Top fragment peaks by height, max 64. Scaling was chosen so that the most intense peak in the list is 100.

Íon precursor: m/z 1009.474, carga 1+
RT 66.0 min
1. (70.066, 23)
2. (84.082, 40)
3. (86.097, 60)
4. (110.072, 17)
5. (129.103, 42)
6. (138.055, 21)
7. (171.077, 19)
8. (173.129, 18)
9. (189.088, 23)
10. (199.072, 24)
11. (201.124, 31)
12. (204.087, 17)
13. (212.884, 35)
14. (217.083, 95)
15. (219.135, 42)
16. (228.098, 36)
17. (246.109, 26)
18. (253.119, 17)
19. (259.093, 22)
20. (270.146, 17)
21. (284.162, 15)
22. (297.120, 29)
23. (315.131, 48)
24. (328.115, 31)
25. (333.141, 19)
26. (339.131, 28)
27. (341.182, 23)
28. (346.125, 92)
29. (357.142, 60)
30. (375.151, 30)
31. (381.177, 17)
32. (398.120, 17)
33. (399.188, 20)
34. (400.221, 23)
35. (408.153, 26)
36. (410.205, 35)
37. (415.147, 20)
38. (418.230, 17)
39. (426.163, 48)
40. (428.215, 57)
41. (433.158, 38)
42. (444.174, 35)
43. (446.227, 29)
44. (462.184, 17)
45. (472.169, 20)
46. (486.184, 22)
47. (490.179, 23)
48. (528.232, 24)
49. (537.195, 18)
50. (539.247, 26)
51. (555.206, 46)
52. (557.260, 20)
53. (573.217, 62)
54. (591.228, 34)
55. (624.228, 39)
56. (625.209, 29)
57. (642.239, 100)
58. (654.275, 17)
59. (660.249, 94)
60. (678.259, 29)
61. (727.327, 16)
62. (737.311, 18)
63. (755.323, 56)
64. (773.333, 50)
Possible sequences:
  SEESGTSISL | 99%
Modified residues: none
Matched intensity: 38%
Cleavages seen: 7 of 9
Protein: Adrenocortical dysplasia protein homolog (ACD, Q96AP0)
Position in protein: 287-296
Precursor neutral mass: 1008.467 Da
Peak labels:
b2: 217.08
b7-H2O: 660.25
b3: 346.13
b6-H2O: 573.22
imm L/I: 86.10
b8-H2O: 773.33
y2: 219.14
b4: 433.16
int SGT-H2O: 228.10
b6: 591.23
y2-H2O: 201.12
int ESGT: 375.15
b7: 678.26
int SGT: 246.11
a2: 189.09
b5: 490.18
b5-H2O: 472.17
int SGTS: 333.14
a5: 462.18

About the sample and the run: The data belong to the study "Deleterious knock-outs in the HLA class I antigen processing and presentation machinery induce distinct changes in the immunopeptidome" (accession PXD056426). Species of origin: Homo sapiens. Sample details: strain: HAP1; material: cultured cells; extract: HLA class I immunopeptides (W6/32 immunoprecipitation). Proteolytic digestion was not part of the sample preparation. Precursors were fragmented using HCD; instrument: Q Exactive HF.